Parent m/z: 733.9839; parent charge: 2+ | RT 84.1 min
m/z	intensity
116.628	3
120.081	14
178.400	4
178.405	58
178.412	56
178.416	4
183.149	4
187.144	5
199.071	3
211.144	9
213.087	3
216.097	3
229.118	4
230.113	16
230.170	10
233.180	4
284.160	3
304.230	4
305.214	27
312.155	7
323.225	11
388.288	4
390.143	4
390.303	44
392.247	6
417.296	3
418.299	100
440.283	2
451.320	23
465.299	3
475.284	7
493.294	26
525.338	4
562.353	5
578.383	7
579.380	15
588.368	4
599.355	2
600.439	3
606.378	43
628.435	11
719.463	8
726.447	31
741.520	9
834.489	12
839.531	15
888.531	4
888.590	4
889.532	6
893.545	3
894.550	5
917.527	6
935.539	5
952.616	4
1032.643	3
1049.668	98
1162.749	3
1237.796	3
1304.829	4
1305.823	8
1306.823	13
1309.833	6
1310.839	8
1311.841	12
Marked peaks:
| m/z | ion |
|---|---|
| 451.32 | y1 +K[TMTpro] |
| 579.38 | y2 +Q |
| 726.45 | y3 +F |
| 839.53 | y4 +I |
| 952.62 | y5 +L |
| 1049.67 | y6 +P |
| 525.34 | y6++ |
| 418.30 | b1 +[TMTpro]-I |
| 628.44 | b3 +PL |
| 741.52 | b4 +I |
| 888.59 | b5 +F |
| 562.35 | y2-NH3 |
| 1032.64 | y6-NH3 |
| 390.30 | a1 |
| 600.44 | a3 |
| 183.15 | int PL-CO |
| 211.14 | int PL |
| 599.36 | int PLIFQ |
| 120.08 | immonium F |
| 305.21 | intact tag |
Candidates, best first: {"[TMTpro]-IPLIFQK[TMTpro]": 0.99}
Theoretical neutral mass: 1465.9518 Da
Cleavages seen: 6 of 6
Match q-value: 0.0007
Protein's organism: Homo sapiens

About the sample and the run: Sample origin: Homo sapiens. Proteins were subjected to digestion with trypsin. Mass spectrometer: Orbitrap Fusion Lumos. Fragmentation method: HCD.